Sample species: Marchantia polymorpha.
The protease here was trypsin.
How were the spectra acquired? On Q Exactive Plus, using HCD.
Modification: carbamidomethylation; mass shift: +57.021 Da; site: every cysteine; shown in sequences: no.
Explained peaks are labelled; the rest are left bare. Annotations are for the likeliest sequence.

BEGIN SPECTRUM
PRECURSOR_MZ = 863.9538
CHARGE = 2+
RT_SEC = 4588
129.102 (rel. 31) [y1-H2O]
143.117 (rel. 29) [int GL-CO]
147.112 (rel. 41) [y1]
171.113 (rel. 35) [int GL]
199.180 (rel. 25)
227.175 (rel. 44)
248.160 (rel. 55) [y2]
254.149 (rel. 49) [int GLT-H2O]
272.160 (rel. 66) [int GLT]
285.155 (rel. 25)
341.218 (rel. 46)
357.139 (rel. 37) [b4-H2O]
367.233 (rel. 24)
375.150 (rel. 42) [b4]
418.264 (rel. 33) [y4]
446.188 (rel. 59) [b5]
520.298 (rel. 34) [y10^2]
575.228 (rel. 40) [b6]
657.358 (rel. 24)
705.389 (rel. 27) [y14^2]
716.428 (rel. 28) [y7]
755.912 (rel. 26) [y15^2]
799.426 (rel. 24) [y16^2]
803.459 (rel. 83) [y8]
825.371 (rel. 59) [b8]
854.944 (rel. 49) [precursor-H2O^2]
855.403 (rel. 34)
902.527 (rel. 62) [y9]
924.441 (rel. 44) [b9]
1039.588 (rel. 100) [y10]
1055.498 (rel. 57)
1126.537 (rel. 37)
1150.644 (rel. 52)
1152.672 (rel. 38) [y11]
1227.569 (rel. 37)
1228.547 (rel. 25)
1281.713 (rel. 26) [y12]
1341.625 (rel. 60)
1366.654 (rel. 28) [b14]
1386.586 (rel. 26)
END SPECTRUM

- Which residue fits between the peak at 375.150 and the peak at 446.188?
  The peaks are 71.038 apart, matching alanine (A) with residue mass 71.037.

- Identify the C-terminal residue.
  That is lysine (K).

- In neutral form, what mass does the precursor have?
  Result 1725.893 Da; calc: (m/z − 1.00728) × 2.

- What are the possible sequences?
  [Acetyl]-SSTGAELHVSGLQGLTK
ID confidence: 0.99

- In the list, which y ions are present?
  y1, y2, y4, y7, y8, y9, y10, y11, y12, y14, y15 and y16.

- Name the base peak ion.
  You are looking at y10 at m/z 1039.588, which corresponds to the last 10 residues (HVSGLQGLTK), charge 1+.

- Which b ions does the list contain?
  b4, b5, b6, b8, b9 and b14.